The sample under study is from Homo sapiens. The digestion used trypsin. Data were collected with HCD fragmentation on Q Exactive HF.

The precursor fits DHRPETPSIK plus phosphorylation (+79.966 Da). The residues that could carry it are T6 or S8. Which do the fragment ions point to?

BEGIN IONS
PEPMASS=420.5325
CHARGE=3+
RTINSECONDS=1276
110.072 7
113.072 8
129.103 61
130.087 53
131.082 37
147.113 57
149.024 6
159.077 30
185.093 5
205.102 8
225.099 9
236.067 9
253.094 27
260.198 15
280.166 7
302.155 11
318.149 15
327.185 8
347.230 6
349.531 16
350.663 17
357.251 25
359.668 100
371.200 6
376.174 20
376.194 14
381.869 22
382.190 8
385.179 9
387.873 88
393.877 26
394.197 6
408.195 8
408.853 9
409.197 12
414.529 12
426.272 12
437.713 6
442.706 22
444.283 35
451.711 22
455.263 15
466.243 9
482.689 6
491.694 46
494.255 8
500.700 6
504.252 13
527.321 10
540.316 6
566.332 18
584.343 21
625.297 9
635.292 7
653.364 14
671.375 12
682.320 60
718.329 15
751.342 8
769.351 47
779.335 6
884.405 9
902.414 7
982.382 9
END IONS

Localized to T6: DHRPET(ph)PSIK. On the basis of y3 at 347.230 and y4 at 444.283, the site that fits is T6, not S8.

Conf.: 99%
Peak annotations:
110.072 → immonium H
129.103 → y1-H2O
130.087 → y1-NH3
147.113 → y1
185.093 → internal PS
205.102 → b3^2+
225.099 → a2
253.094 → b2
260.198 → y2
318.149 → b5^2+
347.230 → y3
359.668 → b6-H3PO4^2+
382.190 → y9^3+
387.873 → parent-H3PO4^3+
408.195 → b7-H3PO4^2+
409.197 → b3
414.529 → parent-H2O^3+
426.272 → y4-H2O
444.283 → y4
451.711 → b8-H3PO4^2+
455.263 → y8-H3PO4^2+
491.694 → b8-H2O^2+
500.700 → b8^2+
504.252 → y8^2+
527.321 → y5-H3PO4
625.297 → y5
635.292 → b5
718.329 → b6-H3PO4
902.414 → b8-H3PO4
982.382 → b8-H2O